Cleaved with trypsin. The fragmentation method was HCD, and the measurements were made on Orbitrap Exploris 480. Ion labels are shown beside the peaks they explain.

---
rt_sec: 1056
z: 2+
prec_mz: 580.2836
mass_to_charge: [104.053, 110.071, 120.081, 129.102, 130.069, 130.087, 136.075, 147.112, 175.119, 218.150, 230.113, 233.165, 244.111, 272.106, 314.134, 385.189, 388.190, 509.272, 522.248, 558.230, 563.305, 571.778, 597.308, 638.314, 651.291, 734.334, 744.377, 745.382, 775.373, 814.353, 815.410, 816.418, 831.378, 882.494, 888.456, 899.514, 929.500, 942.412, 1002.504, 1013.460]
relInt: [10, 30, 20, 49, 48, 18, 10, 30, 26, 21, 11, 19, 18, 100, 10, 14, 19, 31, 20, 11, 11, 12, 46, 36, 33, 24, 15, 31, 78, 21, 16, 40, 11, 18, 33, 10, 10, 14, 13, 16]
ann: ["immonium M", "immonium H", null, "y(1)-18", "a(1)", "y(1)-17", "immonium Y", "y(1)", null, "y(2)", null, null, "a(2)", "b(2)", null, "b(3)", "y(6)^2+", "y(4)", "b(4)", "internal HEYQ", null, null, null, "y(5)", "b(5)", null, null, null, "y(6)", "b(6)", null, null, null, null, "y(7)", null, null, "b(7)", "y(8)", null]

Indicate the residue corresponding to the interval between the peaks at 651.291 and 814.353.
Delta = 163.062; match: tyrosine (Y) (residue mass 163.063).

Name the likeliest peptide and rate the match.
[+26.0157]-MNIHEYQAK (0.85); or something else (0.15)